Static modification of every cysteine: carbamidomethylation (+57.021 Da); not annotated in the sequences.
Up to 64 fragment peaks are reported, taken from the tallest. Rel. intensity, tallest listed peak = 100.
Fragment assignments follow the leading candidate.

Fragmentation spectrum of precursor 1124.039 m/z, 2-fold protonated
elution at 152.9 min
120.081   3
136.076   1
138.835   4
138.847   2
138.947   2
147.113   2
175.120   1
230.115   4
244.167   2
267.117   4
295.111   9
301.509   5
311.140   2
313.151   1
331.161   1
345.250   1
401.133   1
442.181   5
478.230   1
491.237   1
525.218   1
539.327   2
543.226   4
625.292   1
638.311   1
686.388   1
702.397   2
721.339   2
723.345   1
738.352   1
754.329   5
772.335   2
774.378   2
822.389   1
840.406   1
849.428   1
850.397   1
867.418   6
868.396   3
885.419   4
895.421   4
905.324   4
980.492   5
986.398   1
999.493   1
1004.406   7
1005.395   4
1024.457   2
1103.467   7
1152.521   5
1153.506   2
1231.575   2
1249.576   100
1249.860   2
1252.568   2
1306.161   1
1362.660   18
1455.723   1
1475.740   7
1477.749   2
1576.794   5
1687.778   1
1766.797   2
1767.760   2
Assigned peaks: {"y1 +K": 147.11, "y3 +VV": 345.25, "y8": 895.42, "y9 +E": 1024.46, "y11 +GA": 1152.52, "y12 +P": 1249.58, "y12^2": 625.29, "y13 +L": 1362.66, "y14 +L": 1475.74, "y15 +T": 1576.79, "b2 +MY": 295.11, "b3 +F": 442.18, "b4 +T": 543.23, "b6 +QT": 772.34, "b7 +L": 885.42, "y12-18": 1231.58, "b4-18": 525.22, "b6-18": 754.33, "b7-18": 867.42, "b7-17": 868.40, "b8-18": 980.49, "a2": 267.12, "int. TQ": 230.12, "int. YF": 311.14, "int. TQT-18": 313.15, "int. TQT": 331.16, "int. FTQT": 478.23, "immonium F": 120.08, "immonium Y": 136.08}
First choice: MYFTQTLLPGAECSSSEVVK
Match confidence: firm
Mods: only the fixed ones
Chemical formula: C98H155N23O33S2
Calculated mass: 2246.0599 Da
Explained intensity: 73%
Bond coverage: 12 of 19
Precursor neutral mass: 2246.063 Da
Residues whose order the peaks leave open: M1-Y2, G10-A11, C13-E17

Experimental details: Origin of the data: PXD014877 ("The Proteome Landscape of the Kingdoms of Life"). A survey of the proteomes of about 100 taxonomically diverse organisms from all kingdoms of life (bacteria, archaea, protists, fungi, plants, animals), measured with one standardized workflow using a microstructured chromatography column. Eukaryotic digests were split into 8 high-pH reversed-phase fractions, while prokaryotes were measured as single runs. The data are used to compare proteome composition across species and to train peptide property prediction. Experimental condition: organism: Gallus gallus; fraction: high-pH fraction 7. The proteins had been digested by trypsin. The spectra come from Q Exactive, and fragmentation was by HCD.